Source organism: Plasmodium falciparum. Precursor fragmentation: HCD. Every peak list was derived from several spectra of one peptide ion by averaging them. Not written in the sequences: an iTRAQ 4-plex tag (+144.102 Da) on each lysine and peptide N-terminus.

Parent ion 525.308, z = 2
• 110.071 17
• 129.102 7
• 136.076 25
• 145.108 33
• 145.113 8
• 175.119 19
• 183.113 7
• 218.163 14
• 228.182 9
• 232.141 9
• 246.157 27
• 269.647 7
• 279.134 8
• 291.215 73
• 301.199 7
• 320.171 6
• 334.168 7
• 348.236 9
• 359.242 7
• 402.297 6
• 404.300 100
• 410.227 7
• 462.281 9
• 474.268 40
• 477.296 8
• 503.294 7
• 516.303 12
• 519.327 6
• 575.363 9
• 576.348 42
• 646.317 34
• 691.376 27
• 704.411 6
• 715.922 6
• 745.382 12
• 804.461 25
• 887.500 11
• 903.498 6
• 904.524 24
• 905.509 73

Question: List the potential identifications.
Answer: TIDGDLK (99%)

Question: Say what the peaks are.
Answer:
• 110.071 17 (unknown)
• 129.102 7 (unknown)
• 136.076 25 (unknown)
• 145.108 33 (tag ion)
• 145.113 8 (unknown)
• 175.119 19 (unknown)
• 183.113 7 (unknown)
• 218.163 14 (a1)
• 228.182 9 (unknown)
• 232.141 9 (unknown)
• 246.157 27 (b1)
• 269.647 7 (unknown)
• 279.134 8 (unknown)
• 291.215 73 (y1)
• 301.199 7 (unknown)
• 320.171 6 (unknown)
• 334.168 7 (unknown)
• 348.236 9 (unknown)
• 359.242 7 (b2)
• 402.297 6 (unknown)
• 404.300 100 (y2)
• 410.227 7 (unknown)
• 462.281 9 (unknown)
• 474.268 40 (b3)
• 477.296 8 (unknown)
• 503.294 7 (unknown)
• 516.303 12 (precursor-H2O^2+)
• 519.327 6 (y3)
• 575.363 9 (unknown)
• 576.348 42 (y4)
• 646.317 34 (b5)
• 691.376 27 (y5)
• 704.411 6 (unknown)
• 715.922 6 (unknown)
• 745.382 12 (unknown)
• 804.461 25 (y6)
• 887.500 11 (unknown)
• 903.498 6 (unknown)
• 904.524 24 (unknown)
• 905.509 73 (unknown)

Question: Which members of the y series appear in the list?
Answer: y1, y2, y3, y4, y5 and y6.

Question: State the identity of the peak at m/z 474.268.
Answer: The signal at m/z 474.268 is annotated b3: the first 3 residues (TID), charge 1+.

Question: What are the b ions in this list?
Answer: b1, b2, b3 and b5.